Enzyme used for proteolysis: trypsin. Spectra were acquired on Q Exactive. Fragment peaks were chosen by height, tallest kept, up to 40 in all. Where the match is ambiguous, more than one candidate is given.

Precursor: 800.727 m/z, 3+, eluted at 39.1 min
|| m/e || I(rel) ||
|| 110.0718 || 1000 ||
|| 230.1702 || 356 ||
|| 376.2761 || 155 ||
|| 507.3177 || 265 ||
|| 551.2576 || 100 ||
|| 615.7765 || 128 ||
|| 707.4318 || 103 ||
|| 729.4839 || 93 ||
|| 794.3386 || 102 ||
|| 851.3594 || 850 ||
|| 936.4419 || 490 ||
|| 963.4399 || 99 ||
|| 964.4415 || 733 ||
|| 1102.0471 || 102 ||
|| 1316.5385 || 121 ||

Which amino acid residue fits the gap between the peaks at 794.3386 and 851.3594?
Delta = 57.0208; match: glycine (G) (residue mass 57.0215).

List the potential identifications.
(tmt)-GMESC(cam)GIHETTFNSIMK(tmt)
Est. probability: 99%
Close rivals: nothing close

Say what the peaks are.
376.2761: y1; 507.3177: y2; 707.4318: y4; 794.3386: b5; 851.3594: b6; 964.4415: b7; 551.2576: b8²⁺; 615.7765: b9²⁺; 110.0718: Imm-H; 230.1702: whole tag